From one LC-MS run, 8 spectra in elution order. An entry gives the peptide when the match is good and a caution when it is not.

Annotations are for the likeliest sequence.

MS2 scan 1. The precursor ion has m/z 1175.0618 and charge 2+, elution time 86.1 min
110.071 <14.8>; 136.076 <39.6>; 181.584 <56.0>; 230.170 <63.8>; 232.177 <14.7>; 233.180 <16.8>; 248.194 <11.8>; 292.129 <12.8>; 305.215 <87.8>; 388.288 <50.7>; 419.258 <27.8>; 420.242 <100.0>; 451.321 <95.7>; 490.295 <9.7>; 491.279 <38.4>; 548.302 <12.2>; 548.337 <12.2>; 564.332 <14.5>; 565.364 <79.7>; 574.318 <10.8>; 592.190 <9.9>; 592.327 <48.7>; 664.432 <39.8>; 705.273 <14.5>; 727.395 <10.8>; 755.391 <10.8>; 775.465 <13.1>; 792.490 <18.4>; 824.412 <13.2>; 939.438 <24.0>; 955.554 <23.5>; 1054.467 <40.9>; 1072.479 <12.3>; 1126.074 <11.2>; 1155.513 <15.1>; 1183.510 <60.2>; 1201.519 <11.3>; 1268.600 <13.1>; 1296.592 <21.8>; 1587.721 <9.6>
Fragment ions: y1 +K[+304.2071] = 451.321 | y2 +N = 565.364 | y3 +V = 664.432 | y4 +Q = 792.490 | y5 +Y = 955.554 | b1 +[+304.2071]-N[+0.9840] = 420.242 | b2 +A = 491.279 | b3 +T = 592.327 | y2-NH3 = 548.337 | y4-NH3 = 775.465 | b3-H2O = 574.318 | a3 = 564.332 | precursor-H3PO4++ = 1126.074 | int(YQ) = 292.129 | imm Y = 136.076 | cleaved tag = 305.215
Candidate: [+304.2071]-N[+0.9840]ATY[+79.9663]SDDEIYQVNK[+304.2071]
Match confidence: probable
Modifications: a TMTpro tag on the N-terminus, deamidation on N1, phosphorylation on Y4 and a TMTpro tag on K14
Calculated monoisotopic mass: 2348.1070 Da
Error: +0.9 ppm

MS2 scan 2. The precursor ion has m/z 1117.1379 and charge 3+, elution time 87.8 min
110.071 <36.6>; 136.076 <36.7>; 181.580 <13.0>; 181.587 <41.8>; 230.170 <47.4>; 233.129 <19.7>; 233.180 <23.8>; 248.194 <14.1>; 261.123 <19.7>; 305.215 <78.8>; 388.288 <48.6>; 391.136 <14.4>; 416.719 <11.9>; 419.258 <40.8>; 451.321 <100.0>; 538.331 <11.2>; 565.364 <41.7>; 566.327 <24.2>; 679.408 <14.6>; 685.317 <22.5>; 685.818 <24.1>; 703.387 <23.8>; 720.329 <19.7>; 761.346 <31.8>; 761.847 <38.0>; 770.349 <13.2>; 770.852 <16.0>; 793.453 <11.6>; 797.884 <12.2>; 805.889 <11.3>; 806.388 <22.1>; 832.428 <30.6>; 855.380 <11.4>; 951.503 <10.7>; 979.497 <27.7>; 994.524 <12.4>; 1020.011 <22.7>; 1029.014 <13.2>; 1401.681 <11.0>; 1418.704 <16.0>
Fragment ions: y1 +K[+304.2071] = 451.321 | y2 +N = 565.364 | y3 +N = 679.408 | y4 +N = 793.453 | y6 +SN = 994.524 | b1 +[+304.2071]-N = 419.258 | b2 +F = 566.327 | b3 +H = 703.387 | b4 +E = 832.428 | b4++ = 416.719 | b5 +F = 979.497 | a2 = 538.331 | a5 = 951.503 | int(PY-CO) = 233.129 | int(PY) = 261.123 | imm H = 110.071 | imm Y = 136.076 | cleaved tag = 305.215
Candidate: [+304.2071]-NFHEFS[+79.9663]S[+79.9663]HDS[+79.9663]TVPYYSNNNNK[+304.2071]
Match confidence: unlikely
Not ruled out: [+304.2071]-NFHEFS[+79.9663]S[+79.9663]HDSTVPY[+79.9663]YSNNNNK[+304.2071] (unlikely); [+304.2071]-NFHEFSS[+79.9663]HDS[+79.9663]TVPY[+79.9663]YSNNNNK[+304.2071] (unlikely); [+304.2071]-NFHEFS[+79.9663]SHDS[+79.9663]TVPY[+79.9663]YSNNNNK[+304.2071] (unlikely)
Positional isomers that this scan does not fully resolve.

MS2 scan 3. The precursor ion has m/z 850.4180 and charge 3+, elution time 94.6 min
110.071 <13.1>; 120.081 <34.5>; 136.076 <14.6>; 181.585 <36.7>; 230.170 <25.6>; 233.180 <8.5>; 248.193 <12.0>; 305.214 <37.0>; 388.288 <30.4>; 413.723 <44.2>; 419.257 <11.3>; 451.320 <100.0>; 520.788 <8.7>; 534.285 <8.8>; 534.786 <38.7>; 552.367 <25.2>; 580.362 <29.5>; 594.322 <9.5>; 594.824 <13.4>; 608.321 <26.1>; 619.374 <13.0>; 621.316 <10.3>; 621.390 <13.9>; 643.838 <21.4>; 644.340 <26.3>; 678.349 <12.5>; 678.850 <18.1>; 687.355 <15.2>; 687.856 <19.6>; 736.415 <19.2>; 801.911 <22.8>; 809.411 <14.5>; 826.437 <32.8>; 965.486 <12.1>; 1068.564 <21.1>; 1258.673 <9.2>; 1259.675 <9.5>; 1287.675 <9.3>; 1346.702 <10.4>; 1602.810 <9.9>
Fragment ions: y1 +K[+304.2071] = 451.320 | y2 +T = 552.367 | b4 = 826.437 | b4++ = 413.723 | b6 +IE = 1068.564 | b6++ = 534.786 | b7++ +F = 608.321 | b8++ +A = 643.838 | b9++ +S = 687.355 | y3-H3PO4 = 621.390 | y4-H3PO4 = 736.415 | y6-H3PO4 = 965.486 | b4-NH3 = 809.411 | b9-H2O++ = 678.349 | imm F = 120.081 | imm Y = 136.076 | cleaved tag = 305.214 | b8++ M+1 = 644.340 | b9-H2O++ M+1 = 678.850 | b9++ M+1 = 687.856
Candidate: [+304.2071]-RYSDIEFASLNN[+0.9840]DS[+79.9663]TK[+304.2071]
Match confidence: likely
Not ruled out: [+304.2071]-RYSDIEFASLN[+0.9840]NDS[+79.9663]TK[+304.2071] (unlikely)

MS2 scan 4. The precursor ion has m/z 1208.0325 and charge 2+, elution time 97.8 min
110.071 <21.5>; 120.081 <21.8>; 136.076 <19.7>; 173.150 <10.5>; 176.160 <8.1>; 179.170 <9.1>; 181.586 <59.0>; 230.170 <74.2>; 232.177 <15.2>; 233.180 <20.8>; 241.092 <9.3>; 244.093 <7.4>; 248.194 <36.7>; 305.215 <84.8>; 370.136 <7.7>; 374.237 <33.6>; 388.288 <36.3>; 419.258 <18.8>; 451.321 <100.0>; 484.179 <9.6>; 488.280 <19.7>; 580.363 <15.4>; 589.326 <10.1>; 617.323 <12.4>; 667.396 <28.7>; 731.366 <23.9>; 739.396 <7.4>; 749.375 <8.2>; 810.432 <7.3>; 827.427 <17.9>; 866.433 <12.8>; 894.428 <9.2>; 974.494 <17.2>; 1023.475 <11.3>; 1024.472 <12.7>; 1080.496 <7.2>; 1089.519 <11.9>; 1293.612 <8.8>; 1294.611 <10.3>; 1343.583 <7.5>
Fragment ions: y1 +K[+304.2071] = 451.321 | y2 +E = 580.363 | y3 +S = 667.396 | y4 +C[+57.0215] = 827.427 | y5 +F = 974.494 | y6 +D = 1089.519 | y8 +GF = 1293.612 | b2-H3PO4 = 488.280 | b3-H3PO4 = 617.323 | b4-H3PO4 = 731.366 | b5-H3PO4 = 894.428 | b6-H3PO4 = 1023.475 | b7-H3PO4 = 1080.496 | imm F = 120.081 | imm Y = 136.076 | cleaved tag = 305.215 | b6-H3PO4 M+1 = 1024.472 | y8 M+1 = 1294.611
Candidate: [+304.2071]-S[+79.9663]NENYEGFDFC[+57.0215]SEK[+304.2071] selected as M+1
Match confidence: confident
Modifications: a TMTpro tag on the N-terminus, phosphorylation on S1, carbamidomethylation on C11 and a TMTpro tag on K14
Calculated monoisotopic mass: 2413.0431 Da

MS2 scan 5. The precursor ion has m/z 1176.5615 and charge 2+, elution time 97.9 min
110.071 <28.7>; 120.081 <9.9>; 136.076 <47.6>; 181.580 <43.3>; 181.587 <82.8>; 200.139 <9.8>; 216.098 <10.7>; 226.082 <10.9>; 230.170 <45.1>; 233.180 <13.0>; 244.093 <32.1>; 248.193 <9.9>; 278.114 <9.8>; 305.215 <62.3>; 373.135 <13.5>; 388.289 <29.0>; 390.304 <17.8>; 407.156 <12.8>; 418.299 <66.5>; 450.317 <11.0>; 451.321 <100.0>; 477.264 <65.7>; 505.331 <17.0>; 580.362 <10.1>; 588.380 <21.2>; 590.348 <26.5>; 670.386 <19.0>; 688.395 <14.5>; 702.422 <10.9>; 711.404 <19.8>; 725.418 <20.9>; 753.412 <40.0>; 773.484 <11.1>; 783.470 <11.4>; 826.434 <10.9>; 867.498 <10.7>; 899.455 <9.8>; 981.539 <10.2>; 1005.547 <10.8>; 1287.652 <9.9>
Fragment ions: y1 +K[+304.2071] = 451.321 | y2 +E = 580.362 | y3 +M = 711.404 | y4 +D = 826.434 | b2 +[+304.2071]-GD = 477.264 | b3 +L = 590.348 | b4 +Y = 753.412 | a4 = 725.418 | imm Y = 136.076 | cleaved tag = 305.215
Candidate: [+304.2071]-GDLYLNSQYS[+79.9663]DMEK[+304.2071] selected as M+1
Match confidence: possible
Not ruled out: [+304.2071]-GDLYLNS[+79.9663]QYSDMEK[+304.2071] selected as M+1 (possible); [+304.2071]-GDLYLNSQY[+79.9663]SDMEK[+304.2071] selected as M+1 (unlikely)
Positional isomers that this scan does not fully resolve.

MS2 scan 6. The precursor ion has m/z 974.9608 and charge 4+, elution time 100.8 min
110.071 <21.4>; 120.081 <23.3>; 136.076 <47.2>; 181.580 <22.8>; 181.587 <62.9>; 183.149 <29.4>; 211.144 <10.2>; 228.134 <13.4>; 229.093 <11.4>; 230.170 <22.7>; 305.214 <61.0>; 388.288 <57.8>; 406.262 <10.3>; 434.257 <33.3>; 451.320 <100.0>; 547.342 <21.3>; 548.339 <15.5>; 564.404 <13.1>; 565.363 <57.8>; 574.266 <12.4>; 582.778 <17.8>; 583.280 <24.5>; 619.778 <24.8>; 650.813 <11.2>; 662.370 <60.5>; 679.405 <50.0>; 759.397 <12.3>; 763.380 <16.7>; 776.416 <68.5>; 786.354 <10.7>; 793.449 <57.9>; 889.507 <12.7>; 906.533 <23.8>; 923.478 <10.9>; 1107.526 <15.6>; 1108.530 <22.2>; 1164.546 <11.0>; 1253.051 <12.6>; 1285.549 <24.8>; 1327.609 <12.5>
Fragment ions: y1 +K[+304.2071] = 451.320 | y2 +N = 565.363 | y3 +N = 679.405 | y4 +N = 793.449 | y5 +L = 906.533 | b1 +[+304.2071]-E = 434.257 | b2 +L = 547.342 | b3 +D = 662.370 | b4 +N = 776.416 | b5 +F = 923.478 | y2-NH3 = 548.339 | y5-NH3 = 889.507 | b7-H3PO4 = 1107.526 | b8-H3PO4 = 1164.546 | b9-H3PO4 = 1327.609 | a1 = 406.262 | int(PI-CO) = 183.149 | int(PI) = 211.144 | int(LN) = 228.134 | int(NN) = 229.093 | imm H = 110.071 | imm F = 120.081 | imm Y = 136.076 | cleaved tag = 305.214 | b7-H3PO4 M+1 = 1108.530
Candidate: [+304.2071]-ELDNFS[+79.9663]DGYNEQNEQHVM[+15.9949]DPILLNNNK[+304.2071] selected as M+2
Match confidence: probable
Modifications: a TMTpro tag on the N-terminus, phosphorylation on S6, oxidation on M18 and a TMTpro tag on K27
Calculated monoisotopic mass: 3893.8065 Da
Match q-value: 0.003

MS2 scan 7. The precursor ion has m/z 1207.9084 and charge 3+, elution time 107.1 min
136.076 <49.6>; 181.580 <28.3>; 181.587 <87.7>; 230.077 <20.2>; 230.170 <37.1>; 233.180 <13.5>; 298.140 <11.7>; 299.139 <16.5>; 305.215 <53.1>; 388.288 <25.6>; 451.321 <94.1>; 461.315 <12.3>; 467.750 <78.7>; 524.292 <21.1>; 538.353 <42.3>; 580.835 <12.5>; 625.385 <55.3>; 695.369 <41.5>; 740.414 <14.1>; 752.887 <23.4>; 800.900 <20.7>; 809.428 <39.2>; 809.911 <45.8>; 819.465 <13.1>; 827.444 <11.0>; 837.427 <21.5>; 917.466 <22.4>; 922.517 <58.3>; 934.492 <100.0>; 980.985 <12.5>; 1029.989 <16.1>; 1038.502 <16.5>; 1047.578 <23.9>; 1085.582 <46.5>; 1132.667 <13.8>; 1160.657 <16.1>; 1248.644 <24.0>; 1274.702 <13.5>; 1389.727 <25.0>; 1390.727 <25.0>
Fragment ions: y1 +K[+304.2071] = 451.321 | y2 +S = 538.353 | y3 +S = 625.385 | y4 +D = 740.414 | b1 +[+304.2071]-R = 461.315 | b4 +QTE = 819.465 | b5 +D = 934.492 | b5++ = 467.750 | b6 +I = 1047.578 | b6++ = 524.292 | b7 +L = 1160.657 | b7++ = 580.835 | b8 +N = 1274.702 | b9 +D = 1389.727 | b9++ = 695.369 | y5-H3PO4 = 809.428 | y6-H3PO4 = 922.517 | y7-H3PO4 = 1085.582 | y8-H3PO4 = 1248.644 | b5-NH3 = 917.466 | b11-NH3++ = 800.900 | a7 = 1132.667 | int(ND) = 230.077 | imm Y = 136.076 | cleaved tag = 305.215 | b9 M+1 = 1390.727
Candidate: [+304.2071]-RQTEDILNDNNINDDSLYYLS[+79.9663]DSSK[+304.2071] selected as M+1
Match confidence: probable
Not ruled out: [+304.2071]-RQTEDILNDN[+0.9840]NINDDS[+79.9663]LYYLSDSSK[+304.2071] (unlikely)
Modifications: a TMTpro tag on the N-terminus, phosphorylation on S21 and a TMTpro tag on K25
Calculated monoisotopic mass: 3619.7176 Da

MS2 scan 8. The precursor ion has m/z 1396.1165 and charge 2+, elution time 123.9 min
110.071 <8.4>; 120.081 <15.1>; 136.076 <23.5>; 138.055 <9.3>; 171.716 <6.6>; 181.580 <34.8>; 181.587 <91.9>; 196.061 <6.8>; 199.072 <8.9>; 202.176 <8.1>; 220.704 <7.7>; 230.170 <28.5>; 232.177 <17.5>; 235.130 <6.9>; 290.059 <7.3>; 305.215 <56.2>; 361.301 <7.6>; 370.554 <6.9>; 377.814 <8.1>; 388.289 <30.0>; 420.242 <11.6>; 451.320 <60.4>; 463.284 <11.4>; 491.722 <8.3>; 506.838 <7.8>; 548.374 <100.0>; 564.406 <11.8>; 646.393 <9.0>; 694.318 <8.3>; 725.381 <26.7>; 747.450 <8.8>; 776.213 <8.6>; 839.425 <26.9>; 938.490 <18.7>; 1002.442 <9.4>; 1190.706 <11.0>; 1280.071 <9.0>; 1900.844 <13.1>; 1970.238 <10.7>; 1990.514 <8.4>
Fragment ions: y1 +K[+304.2071] = 451.320 | y2 +P = 548.374 | b2 +[+304.2071]-GT = 463.284 | b4 +FD = 725.381 | b5 +N = 839.425 | b6 +V = 938.490 | imm F = 120.081 | imm Y = 136.076 | cleaved tag = 305.215
Candidate: [+304.2071]-GTFDNVYEES[+79.9663]C[+57.0215]ES[+79.9663]FLPK[+304.2071] selected as M+1
Match confidence: possible
Not ruled out: [+304.2071]-GTFDNVY[+79.9663]EESC[+57.0215]ES[+79.9663]FLPK[+304.2071] selected as M+1 (unlikely); [+304.2071]-GTFDNVY[+79.9663]EES[+79.9663]C[+57.0215]ESFLPK[+304.2071] selected as M+1 (unlikely)
Positional isomers that this scan does not fully resolve.

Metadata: Taxonomy: Plasmodium falciparum 3D7. Sample details: strain: 3D7; material: schizonts; treatment: compound 2 for 2 h then washout for 15 min; extract: phosphopeptides (SMOAC TiO2 and Fe-NTA), high pH reversed-phase fraction; tmt mix: PKG-GFP control, pkg T695A and pkg T695E lines (rapamycin treated), 3 biological x 2 technical replicates; fraction: 4. Protease used: trypsin. Spectra from Orbitrap Eclipse, fragmentation method HCD.